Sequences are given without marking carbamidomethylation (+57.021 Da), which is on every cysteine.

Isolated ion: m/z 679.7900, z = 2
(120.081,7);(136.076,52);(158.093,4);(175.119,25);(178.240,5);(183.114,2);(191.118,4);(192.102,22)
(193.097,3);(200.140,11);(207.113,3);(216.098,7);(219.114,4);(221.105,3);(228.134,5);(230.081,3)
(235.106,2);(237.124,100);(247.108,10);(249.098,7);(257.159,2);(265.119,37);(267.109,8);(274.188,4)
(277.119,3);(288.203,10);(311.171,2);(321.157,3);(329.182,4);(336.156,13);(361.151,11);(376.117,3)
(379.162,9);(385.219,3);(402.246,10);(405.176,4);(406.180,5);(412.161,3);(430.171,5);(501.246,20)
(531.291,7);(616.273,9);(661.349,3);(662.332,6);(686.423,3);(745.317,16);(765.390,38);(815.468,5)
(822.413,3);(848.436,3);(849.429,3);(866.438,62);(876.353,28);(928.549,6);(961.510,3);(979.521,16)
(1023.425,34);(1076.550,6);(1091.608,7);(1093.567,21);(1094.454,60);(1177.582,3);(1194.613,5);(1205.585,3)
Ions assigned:
* 175.119 = y1
* 501.246 = y3
* 616.273 = y4
* 745.317 = y5
* 876.353 = y6
* 1023.425 = y7
* 1094.454 = y8
* 265.119 = b2
* 336.156 = b3
* 158.093 = y1-NH3
* 321.157 = y2-NH3
* 430.171 = y6-NH3++
* 247.108 = b2-H2O
* 237.124 = a2
* 191.118 = int. AF-CO
* 207.113 = int. YA-CO
* 219.114 = int. AF
* 235.106 = int. YA
* 376.117 = int. MED
* 120.081 = immonium F
* 136.076 = immonium Y
Putative IDs:
- TYAFMEDYYR (confidence 99%)
Formula: C63H83N13O19S; Precursor mass error: +0.4 ppm; Explained intensity: 56%; Bonds covered: 7 of 9; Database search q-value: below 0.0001; Observed mass: 1357.565 Da; Order not fixed by the main ion series: T1-Y2
Another precursor seems to contribute: EHYLELVADLR, charge 2, m/z 679.36; its peaks: b2 267.109, y2 288.203, y6 686.423, y7 815.468, y8 928.549, y9 1091.608

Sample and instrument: Species of origin: Moorella thermoacetica ATCC 39073. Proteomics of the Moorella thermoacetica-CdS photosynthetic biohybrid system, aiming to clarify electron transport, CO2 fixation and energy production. Sample conditions: strain: ATCC 39073. The sample was digested using trypsin. How were the spectra acquired? On Orbitrap Fusion Lumos, using HCD.